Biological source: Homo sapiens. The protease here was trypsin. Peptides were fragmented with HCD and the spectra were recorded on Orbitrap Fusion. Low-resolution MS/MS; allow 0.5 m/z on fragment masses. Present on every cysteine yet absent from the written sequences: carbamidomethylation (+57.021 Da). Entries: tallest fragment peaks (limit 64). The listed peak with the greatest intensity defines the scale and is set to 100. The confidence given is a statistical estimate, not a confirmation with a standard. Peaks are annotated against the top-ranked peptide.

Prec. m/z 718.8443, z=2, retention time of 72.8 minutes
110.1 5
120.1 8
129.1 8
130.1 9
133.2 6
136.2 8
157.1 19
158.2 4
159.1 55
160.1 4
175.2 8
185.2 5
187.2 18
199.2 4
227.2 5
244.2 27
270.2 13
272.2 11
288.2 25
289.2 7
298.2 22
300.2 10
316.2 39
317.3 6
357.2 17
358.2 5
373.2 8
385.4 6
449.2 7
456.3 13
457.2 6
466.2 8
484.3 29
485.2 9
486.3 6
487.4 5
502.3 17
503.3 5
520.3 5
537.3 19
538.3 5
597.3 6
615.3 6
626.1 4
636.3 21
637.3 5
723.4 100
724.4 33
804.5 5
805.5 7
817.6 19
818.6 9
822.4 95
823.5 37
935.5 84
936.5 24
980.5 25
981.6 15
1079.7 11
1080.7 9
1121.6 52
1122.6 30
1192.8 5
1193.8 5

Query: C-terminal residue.
R, arginine.

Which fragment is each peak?
- y1, 175.2
- y3, 466.2
- y4, 537.3
- y5, 636.3
- y6, 723.4
- y7, 822.4
- y8, 935.5
- y9, 1121.6
- b2, 316.2
- b3, 502.3
- b4, 615.3
- y1-H2O, 157.1
- y3-NH3, 449.2
- y4-NH3, 520.3
- y7-H2O, 804.5
- y7-NH3, 805.5
- b2-H2O, 298.2
- b3-H2O, 484.3
- b4-H2O, 597.3
- a2 or y2-H2O, 288.2
- immonium W, 159.1
- b3-H2O iso1, 485.2
- b3 iso1, 503.3
- y4 iso1, 538.3
- y5 iso1, 637.3
- y6 iso1, 724.4
- y7 iso1, 823.5
- y8 iso1, 936.5
- y9 iso1, 1122.6

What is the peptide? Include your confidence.
#1 EWWLVSVACMR | 99%

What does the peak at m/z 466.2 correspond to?
For m/z 466.2, the assignment is y3: the last 3 residues (CMR), charge 1+.

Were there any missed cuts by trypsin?
It has none.

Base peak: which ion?
m/z 723.4, ion y6, the last 6 residues (SVACMR), charge 1+.